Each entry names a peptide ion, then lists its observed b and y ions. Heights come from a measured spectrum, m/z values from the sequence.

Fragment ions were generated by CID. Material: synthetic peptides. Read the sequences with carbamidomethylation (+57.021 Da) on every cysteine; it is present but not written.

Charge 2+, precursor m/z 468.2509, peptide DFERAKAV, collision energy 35
189.123 14 y2+
263.103 10 b2+
272.682 2 y5++
317.218 3 y3+
337.203 7 y6++
374.193 12 b6++
388.255 6 y4+
392.145 8 b3+
409.711 100 b7++
410.737 77 y7++
544.357 14 y5+
548.246 7 b4+
619.283 9 b5+
673.399 17 y6+
747.378 53 b6+
818.416 4 b7+

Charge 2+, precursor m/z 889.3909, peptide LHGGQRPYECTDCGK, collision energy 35
251.150 4 b2+
308.172 3 b3+
364.165 54 y3+
365.193 12 b4+
479.192 6 y4+
493.252 4 b5+
519.759 1 b9++
580.240 7 y5+
599.775 2 b10++
649.353 26 b6+
650.299 12 b11++
707.812 15 b12++
735.809 5 y12++
740.270 23 y6+
746.406 2 b7+
764.319 100 y13++
787.827 28 b13++
816.338 35 b14++
832.849 39 y14++
869.313 10 y7+
909.469 11 b8+
1032.376 1 y8+
1038.512 38 b9+
1129.429 29 y9+
1198.542 8 b10+
1285.530 6 y10+
1299.590 3 b11+
1413.589 2 y11+
1414.617 75 b12+
1470.610 4 y12+
1527.631 21 y13+
1574.647 2 b13+

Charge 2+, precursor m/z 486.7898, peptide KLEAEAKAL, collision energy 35
203.139 28 y2+
242.186 11 b2+
266.160 2 y5++
286.158 1 b5++
331.234 10 y3+
371.229 14 b3+
385.724 7 b7++
402.271 32 y4+
421.243 100 b8++
422.742 22 y8++
442.266 12 b4+
531.314 6 y5+
571.309 29 b5+
602.351 22 y6+
642.346 41 b6+
731.393 46 y7+
770.441 80 b7+
841.478 4 b8+
844.477 47 y8+

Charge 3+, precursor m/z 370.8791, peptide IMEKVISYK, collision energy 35
245.132 5 b2+
255.650 2 y4++
305.184 1 y5++
357.715 2 b6++
397.208 9 y3+
433.753 42 y7++
499.273 100 y8++
502.269 1 b4+
510.292 6 y4+
601.338 2 b5+
609.361 3 y5+

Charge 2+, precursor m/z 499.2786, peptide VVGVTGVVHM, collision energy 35
199.144 31 b2+
256.166 11 b3+
287.117 5 y2+
322.165 1 y6++
355.234 26 b4+
386.186 8 y3+
400.210 2 y8++
424.753 9 b9++
449.744 14 y9++
456.282 14 b5+
485.254 34 y4+
513.303 2 b6+
542.276 26 y5+
612.372 4 b7+
643.323 66 y6+
711.440 3 b8+
742.392 5 y7+
799.413 100 y8+
848.499 3 b9+
898.482 4 y9+